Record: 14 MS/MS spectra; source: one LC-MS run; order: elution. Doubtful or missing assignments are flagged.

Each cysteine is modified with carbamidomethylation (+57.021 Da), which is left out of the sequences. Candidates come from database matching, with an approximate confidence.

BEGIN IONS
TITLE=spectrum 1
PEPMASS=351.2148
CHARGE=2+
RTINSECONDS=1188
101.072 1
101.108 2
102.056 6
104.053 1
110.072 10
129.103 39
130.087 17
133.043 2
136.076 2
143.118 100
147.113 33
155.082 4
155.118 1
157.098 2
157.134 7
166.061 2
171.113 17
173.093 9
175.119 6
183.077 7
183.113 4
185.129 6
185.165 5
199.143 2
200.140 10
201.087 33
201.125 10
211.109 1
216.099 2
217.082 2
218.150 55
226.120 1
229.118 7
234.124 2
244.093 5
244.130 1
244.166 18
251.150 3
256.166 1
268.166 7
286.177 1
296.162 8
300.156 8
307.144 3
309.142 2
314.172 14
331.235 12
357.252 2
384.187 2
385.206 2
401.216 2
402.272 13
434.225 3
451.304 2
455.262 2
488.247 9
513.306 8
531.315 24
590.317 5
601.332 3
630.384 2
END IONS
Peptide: AVEAIAK - highly likely, 95%
Fragment ions:
147.11,y1 +K
218.15,y2 +A
331.24,y3 +I
402.27,y4 +A
531.32,y5 +E
630.38,y6 +V
171.11,b2 +AV
300.16,b3 +E
129.10,y1-H2O
130.09,y1-NH3
200.14,y2-H2O
201.13,y2-NH3
513.31,y5-H2O
143.12,a2
157.13,internal AI-CO
173.09,internal EA-CO
183.08,internal EA-H2O
185.13,internal AI
201.09,internal EA
211.11,internal VE-H2O
229.12,internal VE
256.17,internal AIA
296.16,internal EAI-H2O
314.17,internal EAI
385.21,internal EAIA
101.11,imm. K
102.06,imm. E

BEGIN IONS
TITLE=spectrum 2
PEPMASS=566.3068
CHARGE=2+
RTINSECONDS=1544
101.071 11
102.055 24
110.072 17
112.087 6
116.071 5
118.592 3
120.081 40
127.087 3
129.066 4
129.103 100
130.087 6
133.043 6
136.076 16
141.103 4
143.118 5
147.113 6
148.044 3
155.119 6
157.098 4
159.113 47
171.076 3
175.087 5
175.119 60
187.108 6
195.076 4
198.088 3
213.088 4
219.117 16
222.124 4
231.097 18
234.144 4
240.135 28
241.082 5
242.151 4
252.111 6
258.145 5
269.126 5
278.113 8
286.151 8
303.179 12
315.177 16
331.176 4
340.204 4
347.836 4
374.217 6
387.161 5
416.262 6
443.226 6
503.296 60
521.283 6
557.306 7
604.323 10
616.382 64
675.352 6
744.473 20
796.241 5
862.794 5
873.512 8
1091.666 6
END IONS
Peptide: EEEKLSLQR - almost certain, 99%
Fragment ions:
175.12,y1 +R
303.18,y2 +Q
416.26,y3 +L
503.30,y4 +S
616.38,y5 +L
744.47,y6 +K
873.51,y7 +E
286.15,y2-NH3
241.08,b2-H2O
102.06,a1
231.10,a2
557.31,precursor-H2O^2
101.07,imm. Q
112.09,imm. R-NH3

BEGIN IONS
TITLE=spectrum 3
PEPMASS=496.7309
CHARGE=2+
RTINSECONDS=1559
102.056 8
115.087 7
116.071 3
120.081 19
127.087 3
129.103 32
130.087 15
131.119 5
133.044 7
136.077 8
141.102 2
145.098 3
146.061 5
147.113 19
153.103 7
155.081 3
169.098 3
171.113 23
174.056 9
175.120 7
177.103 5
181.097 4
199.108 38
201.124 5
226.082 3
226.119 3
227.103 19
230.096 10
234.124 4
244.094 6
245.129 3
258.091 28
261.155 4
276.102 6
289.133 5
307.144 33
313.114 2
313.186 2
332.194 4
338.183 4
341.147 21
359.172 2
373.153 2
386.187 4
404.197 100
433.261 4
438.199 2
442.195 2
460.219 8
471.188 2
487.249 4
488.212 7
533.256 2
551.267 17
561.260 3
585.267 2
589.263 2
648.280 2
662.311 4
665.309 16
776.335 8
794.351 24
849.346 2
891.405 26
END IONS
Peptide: no reliable match

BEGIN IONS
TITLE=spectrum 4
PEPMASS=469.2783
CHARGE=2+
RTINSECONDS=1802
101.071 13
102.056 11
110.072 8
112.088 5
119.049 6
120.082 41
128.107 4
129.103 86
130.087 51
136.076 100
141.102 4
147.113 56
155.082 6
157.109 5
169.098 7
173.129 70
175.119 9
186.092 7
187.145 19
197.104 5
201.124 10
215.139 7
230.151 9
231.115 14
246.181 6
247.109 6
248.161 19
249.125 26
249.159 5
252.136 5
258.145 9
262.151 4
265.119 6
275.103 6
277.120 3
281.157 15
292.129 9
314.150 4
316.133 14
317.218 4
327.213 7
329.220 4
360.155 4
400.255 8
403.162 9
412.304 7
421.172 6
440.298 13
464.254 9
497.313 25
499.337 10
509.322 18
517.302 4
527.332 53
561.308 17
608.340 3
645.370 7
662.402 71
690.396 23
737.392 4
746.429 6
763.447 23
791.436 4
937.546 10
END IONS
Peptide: unidentified

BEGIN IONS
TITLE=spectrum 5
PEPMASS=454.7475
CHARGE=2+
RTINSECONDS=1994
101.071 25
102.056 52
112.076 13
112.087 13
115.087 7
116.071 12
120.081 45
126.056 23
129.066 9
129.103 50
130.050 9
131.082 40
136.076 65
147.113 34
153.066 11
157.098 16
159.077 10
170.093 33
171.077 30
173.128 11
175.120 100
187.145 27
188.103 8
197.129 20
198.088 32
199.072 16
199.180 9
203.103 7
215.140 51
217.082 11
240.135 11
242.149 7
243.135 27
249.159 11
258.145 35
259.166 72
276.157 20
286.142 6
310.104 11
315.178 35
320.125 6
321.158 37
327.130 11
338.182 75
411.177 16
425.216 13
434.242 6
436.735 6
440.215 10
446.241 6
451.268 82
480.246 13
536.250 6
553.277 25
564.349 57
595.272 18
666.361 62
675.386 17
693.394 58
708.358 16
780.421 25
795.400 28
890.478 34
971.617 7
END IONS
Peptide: IEIQYSR - more likely than not, 80%
Fragment ions:
175.12,y1 +R
425.22,y3 +YS
553.28,y4 +Q
666.36,y5 +I
795.40,y6 +E
243.14,b2 +IE
536.25,y4-NH3
215.14,a2
446.24,precursor-NH3^2
101.07,imm. Q
102.06,imm. E
112.09,imm. R-NH3
136.08,imm. Y

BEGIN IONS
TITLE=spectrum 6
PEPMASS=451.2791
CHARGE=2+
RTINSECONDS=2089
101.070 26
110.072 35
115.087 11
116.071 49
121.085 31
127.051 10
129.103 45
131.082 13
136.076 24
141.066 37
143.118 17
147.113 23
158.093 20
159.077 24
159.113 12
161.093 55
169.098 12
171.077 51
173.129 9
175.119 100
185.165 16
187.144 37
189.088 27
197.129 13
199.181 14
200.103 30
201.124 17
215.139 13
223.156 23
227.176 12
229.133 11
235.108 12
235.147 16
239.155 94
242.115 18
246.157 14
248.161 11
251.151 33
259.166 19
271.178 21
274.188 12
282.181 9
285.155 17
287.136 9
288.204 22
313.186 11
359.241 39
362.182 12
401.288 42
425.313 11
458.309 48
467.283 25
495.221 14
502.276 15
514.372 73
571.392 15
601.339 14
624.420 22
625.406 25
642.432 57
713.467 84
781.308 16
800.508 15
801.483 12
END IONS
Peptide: KSDIALVR - more likely than not, 70%
Fragment ions:
175.12,y1 +R
274.19,y2 +V
458.31,y4 +AL
571.39,y5 +I
158.09,y1-NH3

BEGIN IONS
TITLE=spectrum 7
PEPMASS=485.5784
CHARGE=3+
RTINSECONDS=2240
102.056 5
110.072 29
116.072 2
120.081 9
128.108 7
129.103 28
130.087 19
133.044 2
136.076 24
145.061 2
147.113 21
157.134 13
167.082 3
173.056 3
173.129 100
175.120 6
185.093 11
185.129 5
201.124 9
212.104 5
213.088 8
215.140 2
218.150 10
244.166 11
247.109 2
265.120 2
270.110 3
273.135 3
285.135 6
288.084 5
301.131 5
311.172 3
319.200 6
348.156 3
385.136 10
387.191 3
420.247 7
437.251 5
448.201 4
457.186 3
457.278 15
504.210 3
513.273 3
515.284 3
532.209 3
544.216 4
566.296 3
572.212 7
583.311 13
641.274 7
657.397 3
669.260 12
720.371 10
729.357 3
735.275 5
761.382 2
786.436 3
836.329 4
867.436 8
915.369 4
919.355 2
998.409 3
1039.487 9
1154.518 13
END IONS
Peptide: KEEPLEYEYVR - more likely than not, 70%
Fragment ions:
175.12,y1 +R
437.25,y3 +YV
566.30,y4 +E
729.36,y5 +Y
387.19,b3 +KEE
185.09,b3-H2O^2
102.06,imm. E
136.08,imm. Y

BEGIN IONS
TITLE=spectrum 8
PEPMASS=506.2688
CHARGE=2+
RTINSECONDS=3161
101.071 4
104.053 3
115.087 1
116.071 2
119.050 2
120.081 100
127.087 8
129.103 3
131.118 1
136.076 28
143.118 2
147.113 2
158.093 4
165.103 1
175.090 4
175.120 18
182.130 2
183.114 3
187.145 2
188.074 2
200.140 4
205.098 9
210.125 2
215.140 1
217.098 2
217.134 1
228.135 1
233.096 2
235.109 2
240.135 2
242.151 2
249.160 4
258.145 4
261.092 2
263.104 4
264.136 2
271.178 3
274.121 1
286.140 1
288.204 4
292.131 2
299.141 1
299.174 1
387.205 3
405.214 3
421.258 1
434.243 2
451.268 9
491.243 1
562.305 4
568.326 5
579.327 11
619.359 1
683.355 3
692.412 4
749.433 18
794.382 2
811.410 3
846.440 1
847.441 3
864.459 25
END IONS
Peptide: unidentified

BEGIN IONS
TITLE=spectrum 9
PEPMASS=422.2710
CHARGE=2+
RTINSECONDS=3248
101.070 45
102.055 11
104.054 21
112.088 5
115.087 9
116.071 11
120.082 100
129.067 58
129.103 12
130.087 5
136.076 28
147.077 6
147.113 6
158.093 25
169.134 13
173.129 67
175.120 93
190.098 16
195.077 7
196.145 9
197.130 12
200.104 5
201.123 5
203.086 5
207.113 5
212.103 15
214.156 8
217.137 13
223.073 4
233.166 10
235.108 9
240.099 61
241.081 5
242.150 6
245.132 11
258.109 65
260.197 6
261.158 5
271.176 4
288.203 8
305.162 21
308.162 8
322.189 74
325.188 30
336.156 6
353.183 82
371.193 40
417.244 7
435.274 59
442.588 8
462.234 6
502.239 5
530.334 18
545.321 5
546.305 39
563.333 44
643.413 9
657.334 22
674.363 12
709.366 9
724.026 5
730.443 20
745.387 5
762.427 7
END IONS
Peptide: LSLLEIR - about even, 45%; alternatively LSLLELR - about even, 45%
Fragment ions (first sequence):
175.12,y1 +R
288.20,y2 +I
417.24,y3 +E
530.33,y4 +L
643.41,y5 +L
730.44,y6 +S
201.12,b2 +LS
158.09,y1-NH3
271.18,y2-NH3
173.13,a2
102.06,imm. E
112.09,imm. R-NH3
Likely co-fragmented peptide: EQLMAQQLFR (3+), giving b2 258.11, y2 322.19, b3 371.19, y3 435.27, y4 563.33, y6 762.43

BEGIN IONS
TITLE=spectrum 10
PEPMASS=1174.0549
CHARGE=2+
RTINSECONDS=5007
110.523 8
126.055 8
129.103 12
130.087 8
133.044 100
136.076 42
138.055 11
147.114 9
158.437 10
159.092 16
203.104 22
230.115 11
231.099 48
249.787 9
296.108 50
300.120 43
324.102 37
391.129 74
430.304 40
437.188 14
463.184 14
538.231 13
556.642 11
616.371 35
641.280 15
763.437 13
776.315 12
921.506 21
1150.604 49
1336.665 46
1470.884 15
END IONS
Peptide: unassigned

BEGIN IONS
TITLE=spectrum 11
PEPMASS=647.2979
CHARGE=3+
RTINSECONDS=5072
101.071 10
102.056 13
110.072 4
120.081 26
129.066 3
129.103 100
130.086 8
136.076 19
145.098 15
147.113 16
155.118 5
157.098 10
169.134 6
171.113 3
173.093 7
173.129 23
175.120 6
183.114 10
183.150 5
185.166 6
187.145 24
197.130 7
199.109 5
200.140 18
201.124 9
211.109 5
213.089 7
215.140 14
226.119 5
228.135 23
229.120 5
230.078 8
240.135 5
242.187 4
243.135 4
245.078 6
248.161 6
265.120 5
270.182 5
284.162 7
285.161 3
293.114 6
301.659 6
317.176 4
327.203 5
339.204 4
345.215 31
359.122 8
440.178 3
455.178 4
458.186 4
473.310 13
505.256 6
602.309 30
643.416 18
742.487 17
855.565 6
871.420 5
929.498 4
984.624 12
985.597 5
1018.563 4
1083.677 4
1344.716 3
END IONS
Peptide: no reliable match

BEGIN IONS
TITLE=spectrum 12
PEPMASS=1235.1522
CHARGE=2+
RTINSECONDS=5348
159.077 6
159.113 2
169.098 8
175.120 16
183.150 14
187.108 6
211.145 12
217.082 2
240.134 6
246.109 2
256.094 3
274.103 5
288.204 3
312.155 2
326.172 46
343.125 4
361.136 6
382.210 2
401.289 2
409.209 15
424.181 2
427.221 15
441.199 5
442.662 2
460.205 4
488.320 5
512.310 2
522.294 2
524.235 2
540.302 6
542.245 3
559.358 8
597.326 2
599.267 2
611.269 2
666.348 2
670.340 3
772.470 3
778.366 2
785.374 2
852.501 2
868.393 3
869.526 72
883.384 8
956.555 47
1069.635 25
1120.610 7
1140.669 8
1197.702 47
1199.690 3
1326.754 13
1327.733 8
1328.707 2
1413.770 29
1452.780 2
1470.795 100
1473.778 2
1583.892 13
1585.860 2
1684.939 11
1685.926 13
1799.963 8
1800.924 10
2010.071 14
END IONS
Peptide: unknown

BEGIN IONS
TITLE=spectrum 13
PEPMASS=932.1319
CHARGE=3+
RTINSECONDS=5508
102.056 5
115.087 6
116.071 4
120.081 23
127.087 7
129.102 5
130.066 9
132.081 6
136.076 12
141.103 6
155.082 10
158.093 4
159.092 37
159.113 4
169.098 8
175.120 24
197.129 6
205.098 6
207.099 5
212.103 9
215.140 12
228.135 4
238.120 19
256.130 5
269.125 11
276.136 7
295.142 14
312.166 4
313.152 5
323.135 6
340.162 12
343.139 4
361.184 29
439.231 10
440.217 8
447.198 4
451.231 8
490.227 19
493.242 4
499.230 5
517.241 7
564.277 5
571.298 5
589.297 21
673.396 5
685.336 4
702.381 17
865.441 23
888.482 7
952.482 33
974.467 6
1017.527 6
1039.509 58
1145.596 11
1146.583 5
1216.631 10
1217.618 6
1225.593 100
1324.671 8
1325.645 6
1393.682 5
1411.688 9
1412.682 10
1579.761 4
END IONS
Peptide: none found

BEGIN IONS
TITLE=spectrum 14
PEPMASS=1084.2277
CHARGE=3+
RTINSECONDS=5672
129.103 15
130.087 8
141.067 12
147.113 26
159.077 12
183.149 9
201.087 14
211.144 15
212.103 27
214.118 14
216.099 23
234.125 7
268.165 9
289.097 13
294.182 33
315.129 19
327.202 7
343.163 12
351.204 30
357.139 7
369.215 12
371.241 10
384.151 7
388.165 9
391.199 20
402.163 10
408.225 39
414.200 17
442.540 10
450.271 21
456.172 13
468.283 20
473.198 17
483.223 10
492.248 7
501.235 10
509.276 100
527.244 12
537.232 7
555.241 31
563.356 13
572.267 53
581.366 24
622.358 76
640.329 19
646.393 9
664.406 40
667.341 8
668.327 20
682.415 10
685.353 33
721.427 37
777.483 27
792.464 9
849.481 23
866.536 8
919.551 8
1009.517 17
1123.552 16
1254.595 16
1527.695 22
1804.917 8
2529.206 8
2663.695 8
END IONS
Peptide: no confident match
A peptide near this m/z would explain some peaks: ASAENVLPLGTVLTLAATGSEMNCGAVITNFK (3+), giving y1 147.11, b2 159.08, y2 294.18, y3 408.23, b5 473.20, y4 509.28, b6 572.27, y5 622.36, b7 685.35, y6 721.43, y7 792.46, y8 849.48, y9 1009.52, y10 1123.55, y11 1254.60, y14 1527.70

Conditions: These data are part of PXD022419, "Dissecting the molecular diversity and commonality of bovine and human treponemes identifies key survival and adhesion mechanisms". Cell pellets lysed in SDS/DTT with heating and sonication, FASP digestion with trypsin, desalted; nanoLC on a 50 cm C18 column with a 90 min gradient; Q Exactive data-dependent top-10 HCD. Conditions of this sample: organism: Treponema sp. T19; material: cell pellet. Proteins were subjected to digestion with trypsin. The mass spectrometer was Q Exactive.